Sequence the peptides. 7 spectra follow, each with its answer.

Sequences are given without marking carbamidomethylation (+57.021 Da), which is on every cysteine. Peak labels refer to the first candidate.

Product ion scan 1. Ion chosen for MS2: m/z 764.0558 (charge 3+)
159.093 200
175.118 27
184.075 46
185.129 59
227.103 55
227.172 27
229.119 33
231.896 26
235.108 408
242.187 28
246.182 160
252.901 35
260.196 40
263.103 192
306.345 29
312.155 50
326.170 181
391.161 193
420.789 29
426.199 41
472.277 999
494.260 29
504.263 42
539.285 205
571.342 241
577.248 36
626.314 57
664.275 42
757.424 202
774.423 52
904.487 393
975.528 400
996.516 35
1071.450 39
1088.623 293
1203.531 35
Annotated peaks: y2 +VK at 246.18, y4 +PE at 472.28, y5 +V at 571.34, y6 +W at 757.42, y7 +F at 904.49, y8 +A at 975.53, y9 +I at 1088.62, b2 +DF at 263.10, b3 +Q at 391.16, b5 +WS at 664.28, b9-H2O at 1071.45, a2 at 235.11, IA internal at 185.13, PE internal at 227.10, EV internal at 229.12, PVD internal at 312.16, VPE internal at 326.17, PVDN internal at 426.20, AFWV internal at 504.26, PVDNI internal at 539.29, W immonium at 159.09
Potential peptides: {"DFQWSPVDNIIAFWVPEVK": "secure"}
Monoisotopic mass: 2289.1470 Da; Mass error: -0.6 ppm; Backbone bonds with an ion: 10 of 18; From protein: RRM domain-containing protein (NEMVEDRAFT_v1g113484, A7SCN6)

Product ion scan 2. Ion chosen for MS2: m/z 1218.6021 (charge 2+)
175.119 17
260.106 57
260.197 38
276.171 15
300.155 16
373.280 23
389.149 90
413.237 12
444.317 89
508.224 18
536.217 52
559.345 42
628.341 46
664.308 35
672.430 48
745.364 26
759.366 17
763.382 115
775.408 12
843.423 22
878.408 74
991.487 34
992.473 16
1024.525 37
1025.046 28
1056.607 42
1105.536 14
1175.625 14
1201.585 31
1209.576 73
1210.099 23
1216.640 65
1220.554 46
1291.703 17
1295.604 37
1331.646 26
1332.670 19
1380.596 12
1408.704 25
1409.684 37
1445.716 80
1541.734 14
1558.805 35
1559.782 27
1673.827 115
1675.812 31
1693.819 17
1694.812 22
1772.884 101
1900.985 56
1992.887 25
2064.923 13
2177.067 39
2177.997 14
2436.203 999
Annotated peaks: y2 +IK at 260.20, y3 +L at 373.28, y4 +A at 444.32, y5 +D at 559.35, y6 +L at 672.43, y10 at 1056.61, y11 +C at 1216.64, y13 +ND at 1445.72, y14 +L at 1558.81, y15 +D at 1673.83, y16 +V at 1772.88, y17 +K at 1900.99, y18++ +F at 1024.53, y19 +E at 2177.07, b2 +MQ at 260.11, b3 +E at 389.15, b4 +F at 536.22, b5 +K at 664.31, b6 +V at 763.38, b7 +D at 878.41, b8 +L at 991.49, b9 +N at 1105.54, b10 +D at 1220.55, b11 +C at 1380.60, b17 at 1992.89, b6-H2O at 745.36, a4 at 508.22, p-NH3++ at 1210.10, p at 2436.20, FK internal at 276.17, LDA internal at 300.16, LDAL internal at 413.24
Potential peptides: {"MQEFKVDLNDCGPMVLDALIK": "secure"}
Monoisotopic mass: 2435.1899 Da; Mass error: -0.1 ppm; Backbone bonds with an ion: 15 of 20

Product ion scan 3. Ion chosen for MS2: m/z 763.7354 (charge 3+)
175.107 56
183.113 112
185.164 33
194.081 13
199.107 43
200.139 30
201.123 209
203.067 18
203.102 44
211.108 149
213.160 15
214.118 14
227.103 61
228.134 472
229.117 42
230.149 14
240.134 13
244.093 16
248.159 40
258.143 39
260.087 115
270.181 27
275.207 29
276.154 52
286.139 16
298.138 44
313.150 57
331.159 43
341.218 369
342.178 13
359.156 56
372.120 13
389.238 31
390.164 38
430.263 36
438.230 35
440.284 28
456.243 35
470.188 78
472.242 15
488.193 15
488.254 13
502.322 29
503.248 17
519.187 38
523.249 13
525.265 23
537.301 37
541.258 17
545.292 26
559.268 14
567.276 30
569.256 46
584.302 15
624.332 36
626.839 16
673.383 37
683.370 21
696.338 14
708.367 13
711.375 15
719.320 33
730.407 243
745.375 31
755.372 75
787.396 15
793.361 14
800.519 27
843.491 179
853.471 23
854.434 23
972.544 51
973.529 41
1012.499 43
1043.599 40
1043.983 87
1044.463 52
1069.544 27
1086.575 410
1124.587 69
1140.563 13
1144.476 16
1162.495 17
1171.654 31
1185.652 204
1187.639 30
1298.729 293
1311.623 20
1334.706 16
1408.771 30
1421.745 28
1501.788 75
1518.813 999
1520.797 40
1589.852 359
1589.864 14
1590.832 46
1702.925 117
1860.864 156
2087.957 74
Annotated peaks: y2 +KK at 275.21, y7 at 800.52, y9 +NE at 1043.60, y10 +Q at 1171.65, y11 +Y at 1334.71, y12 +S at 1421.75, y12++ at 711.38, y13 +P at 1518.81, y14 +A at 1589.85, y15 +I at 1702.93, b2 +EV at 229.12, b5 +SDG at 488.19, y13-NH3 at 1501.79, b2-H2O at 211.11, b3-H2O at 298.14, b5-H2O at 470.19, b6-H2O at 569.26, a2 at 201.12, SDG internal at 260.09, GVI internal at 270.18, GVIA internal at 341.22
Potential peptides: {"EVSDGVIAPSYQNEALEVLKK": "secure"}
Monoisotopic mass: 2288.1900 Da; Mass error: -2.5 ppm; Backbone bonds with an ion: 11 of 20; From protein: Bifunctional purine biosynthesis protein ATIC (NEMVEDRAFT_v1g170139, A7SFU6)

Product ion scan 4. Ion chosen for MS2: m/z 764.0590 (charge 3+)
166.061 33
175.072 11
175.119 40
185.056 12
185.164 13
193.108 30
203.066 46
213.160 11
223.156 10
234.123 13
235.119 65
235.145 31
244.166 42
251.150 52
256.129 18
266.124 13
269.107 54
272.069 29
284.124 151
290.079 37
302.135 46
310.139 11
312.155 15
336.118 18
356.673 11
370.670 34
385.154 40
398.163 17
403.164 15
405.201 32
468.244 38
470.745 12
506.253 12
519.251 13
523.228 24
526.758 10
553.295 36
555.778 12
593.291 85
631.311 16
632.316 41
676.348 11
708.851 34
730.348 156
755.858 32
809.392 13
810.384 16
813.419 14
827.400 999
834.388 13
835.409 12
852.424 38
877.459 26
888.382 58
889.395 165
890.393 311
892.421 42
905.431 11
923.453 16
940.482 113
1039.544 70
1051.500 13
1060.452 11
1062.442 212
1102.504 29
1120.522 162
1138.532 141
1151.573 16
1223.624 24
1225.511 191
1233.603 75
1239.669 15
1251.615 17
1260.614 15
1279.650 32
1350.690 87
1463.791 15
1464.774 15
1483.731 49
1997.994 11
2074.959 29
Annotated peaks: y1 +R at 175.12, y3 +TE at 405.20, y4 +T at 506.25, y5 +S at 593.29, y6 +H at 730.35, y7 +P at 827.40, y8 +I at 940.48, y8++ at 470.75, y9 +V at 1039.54, y11 +SL at 1239.67, b2 +EC at 290.08, b3 +L at 403.16, b8 at 923.45, b9 +Q at 1051.50, b10 +S at 1138.53, b11 +L at 1251.62, b12 +V at 1350.69, b13 +I at 1463.79, y6-H2O++ at 356.67, y7-H2O at 809.39, y7-NH3 at 810.38, b2-H2O at 272.07, b3-H2O at 385.15, b7-H2O at 834.39, b8-H2O at 905.43, b10-H2O at 1120.52, b11-H2O at 1233.60, a11 at 1223.62, LV-CO internal at 185.16, LV internal at 213.16, PH internal at 235.12, HQ internal at 266.12
Potential peptides: {"ECLLAHQAQSLVIPHSTTER": "secure"}
Monoisotopic mass: 2289.1536 Da; Mass error: +0.7 ppm; Backbone bonds with an ion: 13 of 19; From protein: Trans-1,2-dihydrobenzene-1,2-diol dehydrogenase (NEMVEDRAFT_v1g172894, A7SPL2)

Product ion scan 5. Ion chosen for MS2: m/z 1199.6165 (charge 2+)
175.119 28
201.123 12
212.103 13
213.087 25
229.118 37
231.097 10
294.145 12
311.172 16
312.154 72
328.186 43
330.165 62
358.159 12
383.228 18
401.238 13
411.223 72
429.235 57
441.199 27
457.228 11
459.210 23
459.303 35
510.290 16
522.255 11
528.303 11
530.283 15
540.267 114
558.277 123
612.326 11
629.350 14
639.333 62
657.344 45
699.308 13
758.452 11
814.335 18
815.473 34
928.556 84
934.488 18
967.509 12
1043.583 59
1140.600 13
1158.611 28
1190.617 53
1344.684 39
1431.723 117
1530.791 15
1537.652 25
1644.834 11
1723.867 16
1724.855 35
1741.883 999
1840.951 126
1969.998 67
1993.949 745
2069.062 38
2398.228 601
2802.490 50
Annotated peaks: y1 +R at 175.12, y4 +GVK at 459.30, y7 +GLE at 758.45, y8 +G at 815.47, y9 +I at 928.56, y10 +D at 1043.58, y11 +D at 1158.61, y12 +W at 1344.68, y13 +S at 1431.72, y14 +V at 1530.79, y15 +N at 1644.83, y16 +P at 1741.88, y17 +V at 1840.95, y18 +E at 1970.00, y19 +V at 2069.06, b2 +ET at 231.10, b3 +V at 330.17, b4 +V at 429.24, b5 +E at 558.28, b6 +V at 657.34, b9 +PNV at 967.51, y11-H2O at 1140.60, y16-H2O at 1723.87, y16-NH3 at 1724.86, b2-H2O at 213.09, b3-H2O at 312.15, b4-H2O at 411.22, b5-H2O at 540.27, b6-H2O at 639.33, a4 at 401.24, a5 at 530.28, a6 at 629.35, p-H2O++ at 1190.62, p at 2398.23, TV internal at 201.12, PN internal at 212.10, VE internal at 229.12, VPN internal at 311.17, VVE internal at 328.19, PNVSWD internal at 699.31
Potential peptides: {"ETVVEVPNVSWDDIGGLEGVKR": "secure"}
Monoisotopic mass: 2397.2176 Da; Mass error: +0.4 ppm; Backbone bonds with an ion: 16 of 21; From protein: vesicle-fusing ATPase (NEMVEDRAFT_v1g190325, A7SJ61)

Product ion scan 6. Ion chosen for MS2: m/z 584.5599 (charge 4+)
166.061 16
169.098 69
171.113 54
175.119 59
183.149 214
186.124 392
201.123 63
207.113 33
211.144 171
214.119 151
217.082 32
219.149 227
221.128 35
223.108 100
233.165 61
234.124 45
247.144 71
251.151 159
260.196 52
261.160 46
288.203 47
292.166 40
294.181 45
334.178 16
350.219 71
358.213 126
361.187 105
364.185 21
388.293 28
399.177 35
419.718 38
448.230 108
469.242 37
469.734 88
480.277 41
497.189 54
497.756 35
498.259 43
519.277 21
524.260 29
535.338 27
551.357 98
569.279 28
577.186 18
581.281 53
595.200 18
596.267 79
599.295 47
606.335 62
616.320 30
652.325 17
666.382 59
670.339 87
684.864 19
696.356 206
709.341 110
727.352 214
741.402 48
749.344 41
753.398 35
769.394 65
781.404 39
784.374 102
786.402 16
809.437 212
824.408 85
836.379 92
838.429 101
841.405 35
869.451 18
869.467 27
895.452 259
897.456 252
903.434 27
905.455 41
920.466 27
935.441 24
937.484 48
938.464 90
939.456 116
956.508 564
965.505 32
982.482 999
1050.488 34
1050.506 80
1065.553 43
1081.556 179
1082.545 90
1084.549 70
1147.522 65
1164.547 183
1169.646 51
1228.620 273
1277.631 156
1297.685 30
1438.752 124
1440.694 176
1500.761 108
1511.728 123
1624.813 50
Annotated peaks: y2 +IK at 260.20, y3 +K at 388.29, y4 +Y at 551.36, y5 +D at 666.38, y6 +D at 781.40, y7 +G at 838.43, y7++ at 419.72, y8 +G at 895.45, y8++ at 448.23, y9 +S at 982.48, y10 +V at 1081.56, y10+++ at 361.19, y11 +F at 1228.62, y13 +PL at 1438.75, b2 +GI at 171.11, b5 +NFH at 569.28, b6 +T at 670.34, b7 +V at 769.39, b8 +Q at 897.46, b9++ +P at 497.76, b6-H2O at 652.33, a7 at 741.40, a8 at 869.47, FVS internal at 334.18, PLF internal at 358.21, NFH internal at 399.18, b9++ 13C at 498.26
Potential peptides: {"GINFHTVQPLFVSGGDDYKIK": "secure"}
Monoisotopic mass: 2334.2008 Da; Mass error: +4.1 ppm; Backbone bonds with an ion: 16 of 20; From protein: Coatomer subunit alpha (NEMVEDRAFT_v1g187173, A7S9A4)

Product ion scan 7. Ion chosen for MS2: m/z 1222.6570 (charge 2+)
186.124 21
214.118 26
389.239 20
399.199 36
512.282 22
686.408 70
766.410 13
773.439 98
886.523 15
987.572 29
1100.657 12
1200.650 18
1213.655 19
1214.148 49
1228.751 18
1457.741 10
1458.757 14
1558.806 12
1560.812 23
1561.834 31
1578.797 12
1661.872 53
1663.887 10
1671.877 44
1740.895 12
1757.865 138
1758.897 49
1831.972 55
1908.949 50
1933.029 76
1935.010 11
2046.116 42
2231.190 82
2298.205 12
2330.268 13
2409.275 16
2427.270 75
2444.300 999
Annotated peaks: y3 +LEK at 389.24, y6 +PSL at 686.41, y7 +S at 773.44, y8 +I at 886.52, y9 +T at 987.57, y10 +L at 1100.66, y11 +K at 1228.75, y15 at 1661.87, y17 +GL at 1831.97, y18 +T at 1933.03, y19 +I at 2046.12, y21 +GQ at 2231.19, y22 +V at 2330.27, b2 +NV at 214.12, b4 +GQ at 399.20, b5 +I at 512.28, b14 at 1457.74, b16 +TI at 1671.88, b17 +S at 1758.90, b22 at 2298.21, b8-NH3 at 766.41, b17-H2O at 1740.90, a2 at 186.12, p-H2O++ at 1213.66, p-NH3++ at 1214.15, p at 2444.30, b14 13C at 1458.76
Potential peptides: {"NVGQITGLTGCDKLTISPSLLEK": "secure"}
Monoisotopic mass: 2443.2992 Da; Mass error: +0.1 ppm; Backbone bonds with an ion: 14 of 22; From protein: Transaldolase (NEMVEDRAFT_v1g177058, A7RF51)

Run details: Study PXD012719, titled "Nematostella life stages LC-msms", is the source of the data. Sample origin: Nematostella vectensis. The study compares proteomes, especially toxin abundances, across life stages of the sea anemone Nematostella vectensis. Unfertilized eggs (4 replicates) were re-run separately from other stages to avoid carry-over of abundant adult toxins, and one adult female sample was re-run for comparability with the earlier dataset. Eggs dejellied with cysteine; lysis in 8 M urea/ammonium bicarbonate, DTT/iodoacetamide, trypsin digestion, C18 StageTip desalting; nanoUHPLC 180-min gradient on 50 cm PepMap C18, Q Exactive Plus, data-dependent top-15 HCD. Digestion was done with trypsin. Charge deconvolution was applied to those fragments whose charge was readable.